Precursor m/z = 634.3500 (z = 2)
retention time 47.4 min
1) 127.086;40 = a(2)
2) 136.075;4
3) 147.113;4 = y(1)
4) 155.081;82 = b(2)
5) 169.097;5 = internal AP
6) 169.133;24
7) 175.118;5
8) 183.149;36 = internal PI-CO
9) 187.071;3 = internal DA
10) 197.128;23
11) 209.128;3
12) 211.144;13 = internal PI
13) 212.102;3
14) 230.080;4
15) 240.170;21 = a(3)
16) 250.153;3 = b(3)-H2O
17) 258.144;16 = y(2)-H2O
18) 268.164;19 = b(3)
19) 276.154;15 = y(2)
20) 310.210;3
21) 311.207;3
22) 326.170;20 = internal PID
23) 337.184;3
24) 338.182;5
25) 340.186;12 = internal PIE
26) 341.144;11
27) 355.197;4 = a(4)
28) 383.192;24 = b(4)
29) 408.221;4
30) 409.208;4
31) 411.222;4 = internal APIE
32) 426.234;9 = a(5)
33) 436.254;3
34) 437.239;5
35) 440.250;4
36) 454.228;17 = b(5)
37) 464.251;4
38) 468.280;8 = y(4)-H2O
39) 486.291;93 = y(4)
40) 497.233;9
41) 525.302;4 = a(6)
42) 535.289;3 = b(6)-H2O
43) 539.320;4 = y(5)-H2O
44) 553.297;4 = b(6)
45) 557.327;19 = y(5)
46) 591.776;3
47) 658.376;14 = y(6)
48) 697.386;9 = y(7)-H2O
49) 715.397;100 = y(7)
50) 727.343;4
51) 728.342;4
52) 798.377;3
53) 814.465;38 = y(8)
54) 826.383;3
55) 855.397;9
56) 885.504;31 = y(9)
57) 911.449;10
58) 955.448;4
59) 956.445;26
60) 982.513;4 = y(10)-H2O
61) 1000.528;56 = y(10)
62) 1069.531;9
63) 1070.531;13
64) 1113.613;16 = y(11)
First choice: GPIDAVGTAPIEK (prob. 99%)
PTMs: none
Molecular formula: C56H94N14O19
Precursor error: +2.7 ppm
Share of listed intensity explained: 78%
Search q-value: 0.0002
From protein: ATP synthase subunit alpha (atpA, A0A2K8UG47)
Location: 124-136
Species: Candidatus Thiodictyon
Precursor neutral mass: 1266.685 Da
Order taken from the database: G1-P2, P10-I11

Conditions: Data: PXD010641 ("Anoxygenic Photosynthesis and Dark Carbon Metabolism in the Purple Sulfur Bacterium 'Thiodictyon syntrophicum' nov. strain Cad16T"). Material from Candidatus Thiodictyon syntrophicum str. Cad16 was analysed. The sample: strain: Cad16T; genome: GCA_002813775.1; material: cells from in situ dialysis bag culture; medium: autotrophic Pfennig's medium II; setting: Lake Cadagno chemocline, in situ. The digesting enzyme was trypsin. Instrument: Q Exactive (fragmentation by HCD).